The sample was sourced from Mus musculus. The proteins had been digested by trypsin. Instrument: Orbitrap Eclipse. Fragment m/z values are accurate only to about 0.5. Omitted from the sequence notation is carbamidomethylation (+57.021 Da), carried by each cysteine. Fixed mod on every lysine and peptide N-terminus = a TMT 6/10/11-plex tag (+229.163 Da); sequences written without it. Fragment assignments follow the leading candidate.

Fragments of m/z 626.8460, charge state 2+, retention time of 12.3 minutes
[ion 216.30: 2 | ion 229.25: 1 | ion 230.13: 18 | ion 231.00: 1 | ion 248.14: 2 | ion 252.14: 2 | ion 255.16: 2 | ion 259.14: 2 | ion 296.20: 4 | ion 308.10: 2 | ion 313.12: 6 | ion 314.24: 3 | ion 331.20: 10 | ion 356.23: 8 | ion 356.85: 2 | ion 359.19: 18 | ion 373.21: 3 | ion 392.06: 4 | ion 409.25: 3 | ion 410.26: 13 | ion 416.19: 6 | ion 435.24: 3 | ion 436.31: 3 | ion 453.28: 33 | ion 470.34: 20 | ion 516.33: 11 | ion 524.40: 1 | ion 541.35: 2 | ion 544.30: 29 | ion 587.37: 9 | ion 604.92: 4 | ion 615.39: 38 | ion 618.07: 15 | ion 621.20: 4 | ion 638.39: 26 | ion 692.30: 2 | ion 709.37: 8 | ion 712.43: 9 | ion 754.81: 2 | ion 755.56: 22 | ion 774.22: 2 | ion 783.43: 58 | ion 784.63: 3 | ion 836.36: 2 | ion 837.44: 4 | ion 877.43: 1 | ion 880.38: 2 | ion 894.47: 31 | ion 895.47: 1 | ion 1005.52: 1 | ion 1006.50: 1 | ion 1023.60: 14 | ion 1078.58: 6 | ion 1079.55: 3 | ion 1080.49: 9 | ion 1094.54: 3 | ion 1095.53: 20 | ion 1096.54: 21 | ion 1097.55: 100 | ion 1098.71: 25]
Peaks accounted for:
| m/z | ion |
|---|---|
| 331.20 | a1 |
| 356.23 | y3-17 |
| 359.19 | b1 |
| 373.21 | y3 |
| 410.26 | y8-18(2+) |
| 416.19 | b2 |
| 453.28 | y4-17 |
| 470.34 | y4 |
| 516.33 | a3 |
| 541.35 | y5 |
| 544.30 | b3 |
| 587.37 | a4 |
| 615.39 | b4 |
| 618.07 | parent-18(2+) |
| 638.39 | y6 |
| 709.37 | y7 |
| 712.43 | b5 |
| 783.43 | b6 |
| 784.63 | b6 M+1 |
| 837.44 | y8 |
| 894.47 | y9 |
| 895.47 | y9 M+1 |
| 1078.58 | b9 |
| 1079.55 | b9 M+1 |
Peptide call: EGQAPAPPTR [99%]
Modifications: only the fixed ones
Monoisotopic mass: 1251.6774 Da
Cleavages seen: 8 of 9
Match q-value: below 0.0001
Protein: Scinderin (Scin, Q60604)
Position in protein: 502-511
Organism: Mus musculus
Precursor neutral mass: 1251.677 Da